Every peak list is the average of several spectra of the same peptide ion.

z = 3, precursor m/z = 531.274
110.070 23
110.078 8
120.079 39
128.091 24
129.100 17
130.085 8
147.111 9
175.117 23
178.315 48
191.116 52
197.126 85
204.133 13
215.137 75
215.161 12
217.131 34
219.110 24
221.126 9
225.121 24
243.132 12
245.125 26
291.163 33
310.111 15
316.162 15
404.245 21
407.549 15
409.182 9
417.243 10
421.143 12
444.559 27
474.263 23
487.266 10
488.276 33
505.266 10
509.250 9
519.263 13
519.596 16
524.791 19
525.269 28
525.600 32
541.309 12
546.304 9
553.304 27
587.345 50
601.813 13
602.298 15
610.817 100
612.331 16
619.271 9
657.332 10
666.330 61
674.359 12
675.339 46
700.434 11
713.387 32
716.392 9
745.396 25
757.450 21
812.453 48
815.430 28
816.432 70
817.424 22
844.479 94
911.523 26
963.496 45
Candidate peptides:
* ELEN(deam)GHVVTAHISGK (99%)
Monoisotopic mass: 1590.8002 Da | Species: Escherichia coli | Residues whose order the peaks leave open: E1-L2, T9-A10
Marked peaks: H immonium at 110.070, y1-H2O at 129.100, y1-NH3 at 130.085, y1 at 147.111, y2 at 204.133, a2 at 215.137, b2-H2O at 225.121, b2 at 243.132, y3 at 291.163, internal N(deam)GH at 310.111, y4 at 404.245, y12³⁺ at 407.549, internal N(deam)GHV at 409.182, y10²⁺ at 524.791, parent-H2O³⁺ at 525.269, parent-H2O³⁺ 13C at 525.600, y5 at 541.309, y11²⁺ at 553.304, y12-H2O²⁺ at 601.813, y12-NH3²⁺ at 602.298, y12²⁺ at 610.817, y13-H2O²⁺ at 666.330, y13²⁺ at 675.339, y7 at 713.387, y8 at 812.453, y9 at 911.523

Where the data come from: The sample comes from Escherichia coli. How were the ions fragmented? By HCD.